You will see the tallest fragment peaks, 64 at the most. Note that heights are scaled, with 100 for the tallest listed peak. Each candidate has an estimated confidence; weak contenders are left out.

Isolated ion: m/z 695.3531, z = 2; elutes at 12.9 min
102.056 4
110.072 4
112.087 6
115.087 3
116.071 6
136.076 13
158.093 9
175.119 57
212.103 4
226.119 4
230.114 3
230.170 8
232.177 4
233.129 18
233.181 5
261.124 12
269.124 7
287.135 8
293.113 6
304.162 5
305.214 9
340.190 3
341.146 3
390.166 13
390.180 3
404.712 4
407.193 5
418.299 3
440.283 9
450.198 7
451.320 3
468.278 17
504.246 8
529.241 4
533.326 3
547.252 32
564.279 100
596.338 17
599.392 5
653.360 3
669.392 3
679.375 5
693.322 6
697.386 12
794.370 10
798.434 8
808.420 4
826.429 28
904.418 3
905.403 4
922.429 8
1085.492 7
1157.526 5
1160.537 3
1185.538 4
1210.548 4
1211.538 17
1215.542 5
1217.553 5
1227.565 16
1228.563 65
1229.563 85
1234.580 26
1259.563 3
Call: [TMTpro]-YQTEPYER (prob. 99%)
Modified residues: a TMTpro tag on the N-terminus
Explained intensity: 57%
Protein match: Peptidyl-prolyl cis-trans isomerase-like 4 (Ppil4, Q9CXG3)
Residues: 461-468
Taxon: Mus musculus
Neutral mass: 1388.692 Da
Order taken from the database: P5-Y6
What each peak is:
564.28: y_4
175.12: y_1
547.25: y_4-NH3
826.43: b_4
233.13: internal PY-CO
596.34: b_2
468.28: b_1
390.17: internal EPY
136.08: immonium Y
261.12: internal PY
697.39: b_3
794.37: y_6
305.21: intact tag
158.09: y_1-NH3
440.28: a_1
922.43: y_7
798.43: a_4
287.14: y_2-NH3
450.20: y_3-NH3
693.32: y_5
112.09: immonium R-NH3
293.11: internal YE
304.16: y_2
679.38: b_3-H2O
102.06: immonium E
212.10: internal QT-H2O
905.40: y_7-NH3
808.42: b_4-H2O
904.42: y_7-H2O
669.39: a_3
230.11: internal QT

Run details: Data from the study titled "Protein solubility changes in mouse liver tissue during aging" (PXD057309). Species: Mus musculus. Sample details: run type: fraction series; material: liver; fraction: 15. Protease used: trypsin. Which instrument and fragmentation? Orbitrap Exploris 480 and HCD.